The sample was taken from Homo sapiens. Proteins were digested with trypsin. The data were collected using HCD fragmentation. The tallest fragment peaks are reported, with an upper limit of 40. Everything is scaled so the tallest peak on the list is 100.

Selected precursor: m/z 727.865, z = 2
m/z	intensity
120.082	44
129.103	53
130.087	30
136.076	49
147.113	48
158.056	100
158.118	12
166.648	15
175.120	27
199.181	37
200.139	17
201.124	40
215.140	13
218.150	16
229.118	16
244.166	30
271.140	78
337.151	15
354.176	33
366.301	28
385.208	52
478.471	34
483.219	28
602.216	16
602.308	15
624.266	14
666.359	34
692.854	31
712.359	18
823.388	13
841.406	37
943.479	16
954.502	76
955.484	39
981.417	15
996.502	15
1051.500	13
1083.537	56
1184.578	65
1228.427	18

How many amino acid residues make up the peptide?
It contains 12 residues.

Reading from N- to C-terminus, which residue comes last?
Lysine, symbol K.

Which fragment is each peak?
y1 +K (147.113), y2 +A (218.150), y6 (712.359), y7 +E (841.406), y8 +L (954.502), y9 +E (1083.537), y10 +T (1184.578), b1 +(carb)-N (158.056), b2 +L (271.140), y1-H2O (129.103), y1-NH3 (130.087), y2-H2O (200.139), y2-NH3 (201.124), y7-H2O (823.388), b3-H2O (354.176), b4-H2O (483.219), internal LT (215.140)

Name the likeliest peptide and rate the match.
{"(carb)-NLTELEDEHLAK": "99%"}

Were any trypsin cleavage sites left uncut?
Missed sites: 0.